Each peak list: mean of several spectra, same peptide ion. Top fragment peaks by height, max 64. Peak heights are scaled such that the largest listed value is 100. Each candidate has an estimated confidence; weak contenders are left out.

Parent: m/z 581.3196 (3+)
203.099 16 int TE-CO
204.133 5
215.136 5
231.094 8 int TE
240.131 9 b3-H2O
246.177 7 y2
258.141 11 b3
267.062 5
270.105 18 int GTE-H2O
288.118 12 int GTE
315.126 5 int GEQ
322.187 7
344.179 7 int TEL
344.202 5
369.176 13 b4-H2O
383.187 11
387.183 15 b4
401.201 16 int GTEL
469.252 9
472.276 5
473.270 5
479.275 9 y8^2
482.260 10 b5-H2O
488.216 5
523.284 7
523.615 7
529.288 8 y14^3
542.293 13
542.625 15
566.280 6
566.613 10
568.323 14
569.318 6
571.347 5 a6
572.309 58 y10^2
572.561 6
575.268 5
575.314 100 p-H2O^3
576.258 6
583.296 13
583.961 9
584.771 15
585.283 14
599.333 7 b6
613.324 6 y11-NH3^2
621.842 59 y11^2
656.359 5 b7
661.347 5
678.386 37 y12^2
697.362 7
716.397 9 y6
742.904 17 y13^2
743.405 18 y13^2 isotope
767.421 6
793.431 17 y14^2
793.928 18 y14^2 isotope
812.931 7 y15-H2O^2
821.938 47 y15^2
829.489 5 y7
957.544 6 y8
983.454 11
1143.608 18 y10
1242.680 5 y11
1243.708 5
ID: VGTELVGEQLERGQVK
Confidence in the match: almost certain, 99%
Bonds covered: 11 of 15
Protein match: DIMBOA UDP-glucosyltransferase BX9 (BX9, B4G072)
Protein's organism: Zea mays

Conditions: Species sampled: Zea mays. For these spectra the fragmentation method was CID.